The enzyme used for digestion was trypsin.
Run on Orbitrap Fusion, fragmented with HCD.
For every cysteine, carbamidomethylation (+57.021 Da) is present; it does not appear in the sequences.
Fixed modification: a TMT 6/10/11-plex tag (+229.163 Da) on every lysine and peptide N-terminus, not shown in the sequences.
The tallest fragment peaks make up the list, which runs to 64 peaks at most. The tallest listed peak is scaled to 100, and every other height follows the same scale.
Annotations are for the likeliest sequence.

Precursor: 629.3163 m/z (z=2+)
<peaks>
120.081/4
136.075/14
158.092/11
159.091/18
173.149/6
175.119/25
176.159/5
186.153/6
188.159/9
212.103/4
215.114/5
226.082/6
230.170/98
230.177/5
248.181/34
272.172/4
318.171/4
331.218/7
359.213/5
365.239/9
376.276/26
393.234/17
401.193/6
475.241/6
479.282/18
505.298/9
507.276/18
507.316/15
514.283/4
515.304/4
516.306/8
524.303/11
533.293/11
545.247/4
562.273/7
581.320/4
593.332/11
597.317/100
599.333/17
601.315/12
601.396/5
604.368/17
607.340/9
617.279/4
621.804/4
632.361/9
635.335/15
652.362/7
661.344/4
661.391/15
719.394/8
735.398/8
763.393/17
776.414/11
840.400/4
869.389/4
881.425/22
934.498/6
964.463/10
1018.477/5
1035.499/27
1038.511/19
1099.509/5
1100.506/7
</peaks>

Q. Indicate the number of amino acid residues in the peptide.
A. Residue count: 9.

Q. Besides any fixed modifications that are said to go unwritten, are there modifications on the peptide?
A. Yes. To be listed: oxidation on M1.

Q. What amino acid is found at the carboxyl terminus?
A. Arginine, symbol R.

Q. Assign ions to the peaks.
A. imm Y = 136.075, y1-NH3 = 158.092, imm W = 159.091, y1 = 175.119, y2-NH3 = 215.114, tag ion = 230.170, y3-NH3 = 401.193, y4 = 475.241, b3-CH4SO = 533.293, y5-NH3 = 545.247, y5 = 562.273, precursor-CH4SO^2+ = 597.317, b4-CH4SO = 632.361, y6 = 661.344, b5-CH4SO = 719.394, b6-CH4SO = 776.414, y8 = 881.425

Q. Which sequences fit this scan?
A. M[Oxidation]GYVSGWGR
Reliability: 0.99
Not ruled out: -

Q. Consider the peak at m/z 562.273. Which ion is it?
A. The ion observed at m/z 562.273 is y5. It represents the last 5 residues (SGWGR), charge 1+.

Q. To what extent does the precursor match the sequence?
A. The error is +0.4 ppm relative to the theoretical m/z of 629.3160.

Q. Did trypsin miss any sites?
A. It has none.

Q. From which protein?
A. Haptoglobin (Hp, P06866), residues 219 to 227.